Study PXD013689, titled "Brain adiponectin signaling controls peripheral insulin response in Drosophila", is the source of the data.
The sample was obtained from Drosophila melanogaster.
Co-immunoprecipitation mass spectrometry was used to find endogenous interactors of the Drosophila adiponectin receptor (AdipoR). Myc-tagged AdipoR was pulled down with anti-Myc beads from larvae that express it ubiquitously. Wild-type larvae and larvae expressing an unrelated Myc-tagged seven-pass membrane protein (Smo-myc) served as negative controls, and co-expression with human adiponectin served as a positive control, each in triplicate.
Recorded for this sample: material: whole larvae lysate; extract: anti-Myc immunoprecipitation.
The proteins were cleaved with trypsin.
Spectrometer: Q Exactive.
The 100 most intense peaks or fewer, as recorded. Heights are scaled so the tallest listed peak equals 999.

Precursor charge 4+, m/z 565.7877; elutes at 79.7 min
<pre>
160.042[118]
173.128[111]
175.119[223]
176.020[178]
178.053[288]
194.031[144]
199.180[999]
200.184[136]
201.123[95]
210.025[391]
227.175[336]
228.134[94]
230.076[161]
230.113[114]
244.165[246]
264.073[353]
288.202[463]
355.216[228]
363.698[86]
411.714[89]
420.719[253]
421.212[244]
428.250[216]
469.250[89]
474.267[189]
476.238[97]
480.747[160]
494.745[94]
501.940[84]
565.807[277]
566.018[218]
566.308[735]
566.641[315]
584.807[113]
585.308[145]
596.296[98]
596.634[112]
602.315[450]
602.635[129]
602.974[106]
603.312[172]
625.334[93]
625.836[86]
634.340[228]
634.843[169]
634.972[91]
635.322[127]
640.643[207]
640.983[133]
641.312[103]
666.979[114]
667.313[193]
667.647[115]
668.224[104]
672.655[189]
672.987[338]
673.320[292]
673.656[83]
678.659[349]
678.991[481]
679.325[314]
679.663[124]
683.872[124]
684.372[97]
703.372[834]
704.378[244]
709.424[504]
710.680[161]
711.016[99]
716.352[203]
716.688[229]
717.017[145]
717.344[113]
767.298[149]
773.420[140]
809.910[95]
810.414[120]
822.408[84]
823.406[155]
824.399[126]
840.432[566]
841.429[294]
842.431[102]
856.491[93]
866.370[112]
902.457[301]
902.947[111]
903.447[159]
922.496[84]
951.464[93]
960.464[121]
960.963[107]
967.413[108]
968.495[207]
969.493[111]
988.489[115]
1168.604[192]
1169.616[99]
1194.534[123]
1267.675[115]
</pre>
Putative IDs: {"ILNDGEDHVVTVQHTQGELR": "99%"}
Modified residues: none
Formula: C95H154N30O34
Precursor error: -1.2 ppm
Explained intensity: 55%
Backbone bonds with an ion: 15 of 19
Annotation: {"173.128": "int(VT-CO)", "175.119": "y1", "199.180": "a2", "200.184": "a2 13C", "201.123": "int(VT)", "227.175": "b2", "228.134": "int(LN)", "230.076": "int(ND)", "230.113": "int(TQ)", "288.202": "y2", "411.714": "y7-H2O++", "420.719": "y7++", "428.250": "int(VTVQ)", "474.267": "y4", "476.238": "y8-NH3++", "501.940": "y13+++", "584.807": "y10++", "585.308": "y10++ 13C", "596.296": "b16+++", "596.634": "b16+++ 13C", "625.334": "y11-H2O++", "625.836": "y11-H2O++ 13C", "634.340": "y11++", "634.843": "y11++ 13C", "640.643": "y17+++", "640.983": "y17+++ 13C", "641.312": "y17+++ 13C2", "678.659": "y18+++", "678.991": "y18+++ 13C", "679.325": "y18+++ 13C2", "679.663": "y18+++ 13C3", "683.872": "y12++", "684.372": "y12++ 13C", "703.372": "y6", "704.378": "y6 13C", "716.352": "y19+++", "716.688": "y19+++ 13C", "717.017": "y19+++ 13C2", "809.910": "y14++", "810.414": "y14++ 13C", "823.406": "y7-NH3", "840.432": "y7", "841.429": "y7 13C", "842.431": "y7 13C2", "902.947": "y16++", "903.447": "y16++ 13C", "951.464": "y8-NH3", "960.464": "y17++", "960.963": "y17++ 13C", "968.495": "y8", "969.493": "y8 13C", "1168.604": "y10", "1169.616": "y10 13C", "1267.675": "y11"}